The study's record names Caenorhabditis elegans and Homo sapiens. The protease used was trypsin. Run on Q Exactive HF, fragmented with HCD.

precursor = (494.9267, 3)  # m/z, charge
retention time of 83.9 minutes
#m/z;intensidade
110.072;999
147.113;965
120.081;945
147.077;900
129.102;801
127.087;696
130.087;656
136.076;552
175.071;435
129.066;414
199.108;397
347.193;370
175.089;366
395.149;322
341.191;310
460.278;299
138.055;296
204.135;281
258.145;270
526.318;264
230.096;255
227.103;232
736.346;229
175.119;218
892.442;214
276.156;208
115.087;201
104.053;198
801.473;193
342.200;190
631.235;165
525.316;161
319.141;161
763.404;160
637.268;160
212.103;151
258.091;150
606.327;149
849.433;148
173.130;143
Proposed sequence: SSPC[Carbamidomethyl]HIEVILAEK
Conf.: 99%
Modified residues: carbamidomethylation on C4
Elemental formula: C64H107N17O21S
Explained intensity: 51%
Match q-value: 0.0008
Protein: Large ribosomal subunit protein uL22 (rpl-17, Q9BL19)
Residues: 143-155
Species: Caenorhabditis elegans
Specificity: one end was not made by the enzyme
Residues the ladder does not order: C4-I6, E7-I9
Peak annotations:
mz,ion
110.072,immonium H
129.102,y1-H2O
130.087,y1-NH3
147.077,a2
147.113,y1
175.071,b2
230.096,internal PC[Carbamidomethyl]-CO
258.091,internal PC[Carbamidomethyl]
258.145,y2-H2O
276.156,y2
347.193,y3
395.149,internal PC[Carbamidomethyl]H
460.278,y4
606.327,y10++
736.346,internal PC[Carbamidomethyl]HIEV
801.473,y7